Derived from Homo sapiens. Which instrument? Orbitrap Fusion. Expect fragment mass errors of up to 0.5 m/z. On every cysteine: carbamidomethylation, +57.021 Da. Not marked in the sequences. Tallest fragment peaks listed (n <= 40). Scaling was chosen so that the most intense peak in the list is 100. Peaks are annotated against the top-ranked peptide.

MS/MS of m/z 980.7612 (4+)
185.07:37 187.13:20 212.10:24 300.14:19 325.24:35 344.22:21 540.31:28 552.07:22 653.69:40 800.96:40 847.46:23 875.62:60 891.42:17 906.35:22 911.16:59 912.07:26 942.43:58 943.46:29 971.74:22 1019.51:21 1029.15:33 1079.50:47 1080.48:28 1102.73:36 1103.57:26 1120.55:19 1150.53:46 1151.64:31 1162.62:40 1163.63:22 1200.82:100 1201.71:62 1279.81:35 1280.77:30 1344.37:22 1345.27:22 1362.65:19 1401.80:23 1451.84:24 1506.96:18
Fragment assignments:
y1 +R[Label:13C(6)15N(4)] 185.07
y9 942.43
y10 +H 1079.50
y10 2+ 540.31
y11 +A 1150.53
y17 2+ 875.62
y18 2+ +A 911.16
y19 3+ +H 653.69
y20 2+ +V 1029.15
y21 2+ +F 1102.73
y23 2+ +PV 1200.82
y23 3+ 800.96
y25 2+ +GT 1279.81
y26 2+ +E 1344.37
b2 +DA 187.13
b8 891.42
b9 +Q 1019.51
b10 +T 1120.55
b12 +LE 1362.65
b13-H2O 1401.80
y2 or b3 300.14
y33 3+ or b22 2+ 1162.62
y9 13C 943.46
y10 13C 1080.48
y11 13C 1151.64
ID: DAIK[Label:13C(6)15N(2)]PNLMQTLEGTPVFVHAGPFANIAHGNSSIIADR[Label:13C(6)15N(4)]
Match confidence: confident
Chemical formula: C161[13C]12H273N43[15N]6O52S
Intensity explained: 69%
Bond coverage: 16 of 36
From protein: C-1-tetrahydrofolate synthase, cytoplasmic (MTHFD1, P11586)
Location: 617-653
Taxon: Homo sapiens
Neutral mass: 3919.016 Da
Residues the ladder does not order: D1-A2, I3-M8, G13-T14, P15-V16, G21-I26, G29-D36